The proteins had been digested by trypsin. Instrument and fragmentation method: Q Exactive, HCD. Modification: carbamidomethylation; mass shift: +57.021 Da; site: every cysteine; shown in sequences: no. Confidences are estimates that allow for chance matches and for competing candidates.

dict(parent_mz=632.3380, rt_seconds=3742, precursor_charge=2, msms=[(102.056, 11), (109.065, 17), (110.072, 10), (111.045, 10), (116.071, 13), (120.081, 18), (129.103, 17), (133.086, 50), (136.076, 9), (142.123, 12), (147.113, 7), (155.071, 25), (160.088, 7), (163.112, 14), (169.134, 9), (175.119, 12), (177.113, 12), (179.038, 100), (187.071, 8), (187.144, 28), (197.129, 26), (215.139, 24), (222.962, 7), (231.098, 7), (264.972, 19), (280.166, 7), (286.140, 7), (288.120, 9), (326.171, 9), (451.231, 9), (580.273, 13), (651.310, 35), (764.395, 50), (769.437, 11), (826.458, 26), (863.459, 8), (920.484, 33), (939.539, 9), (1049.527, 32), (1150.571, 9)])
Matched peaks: y1 +R = 175.12, y3 +FE = 451.23, y4 +E = 580.27, y5 +A = 651.31, y6 +L = 764.40, y7 +V = 863.46, y8 +G = 920.48, y9 +E = 1049.53, y10 +T = 1150.57, b2 +LT = 215.14, b2-H2O = 197.13, b3-H2O = 326.17, a2 = 187.14, int. EG = 187.07, int. TE = 231.10, int. EGV = 286.14, int. TEG = 288.12, immonium E = 102.06, immonium F = 120.08
Top hit: LTEGVLAEFER (very strong, 99%)
Modifications: none
Formula: C56H90N14O19
Share of listed intensity explained: 47%
Backbone bonds with an ion: 9 of 10
Termini: one end was not made by the enzyme